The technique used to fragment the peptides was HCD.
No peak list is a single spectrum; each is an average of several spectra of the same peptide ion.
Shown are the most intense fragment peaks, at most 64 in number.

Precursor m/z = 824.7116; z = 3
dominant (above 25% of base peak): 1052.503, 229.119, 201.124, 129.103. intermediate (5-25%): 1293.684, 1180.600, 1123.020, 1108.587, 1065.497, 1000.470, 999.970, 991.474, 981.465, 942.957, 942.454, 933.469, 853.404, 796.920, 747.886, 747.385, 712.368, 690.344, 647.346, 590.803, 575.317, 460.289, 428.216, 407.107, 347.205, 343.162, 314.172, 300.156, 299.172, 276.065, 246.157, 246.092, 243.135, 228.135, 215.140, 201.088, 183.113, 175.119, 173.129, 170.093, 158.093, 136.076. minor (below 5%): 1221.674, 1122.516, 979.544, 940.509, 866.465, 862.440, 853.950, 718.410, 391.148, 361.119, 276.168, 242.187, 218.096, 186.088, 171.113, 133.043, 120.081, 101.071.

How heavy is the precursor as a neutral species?
2471.113 Da, found by subtracting 1.00728 from the m/z and multiplying the difference by 3.

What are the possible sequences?
DLNMDC(+57.02)MVAEIKAQYDDIATR [99%]

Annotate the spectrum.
{"imm. Q": 101.071, "imm. C(cam)": 133.043, "imm. Y": 136.076, "y1-17": 158.093, "int VA": 171.113, "y1": 175.119, "int AE": 201.088, "a2": 201.124, "int EI-28": 215.140, "int NM-28": 218.096, "int LN": 228.135, "b2": 229.119, "int IK": 242.187, "int EI": 243.135, "int NM": 246.092, "int DC(+57.02)": 276.065, "y2": 276.168, "int VAE": 300.156, "int AEI": 314.172, "b3": 343.162, "y3": 347.205, "int NMD": 361.119, "int C(+57.02)MV": 391.148, "int MDC(+57.02)": 407.107, "y4": 460.289, "y5": 575.317, "y10^2+": 590.803, "y11^2+": 647.346, "y6": 690.344, "y13^2+": 747.385, "y13^2+ 13C": 747.886, "y14^2+": 796.920, "y7": 853.404, "y15^2+": 862.440, "y16^2+": 942.454, "y16^2+ 13C": 942.957, "y8": 981.465, "y17^2+": 999.970, "y17^2+ 13C": 1000.470, "y9": 1052.503, "y18^2+": 1065.497, "y19^2+": 1122.516, "y19^2+ 13C": 1123.020, "y10": 1180.600, "y11": 1293.684}

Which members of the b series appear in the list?
b2 and b3.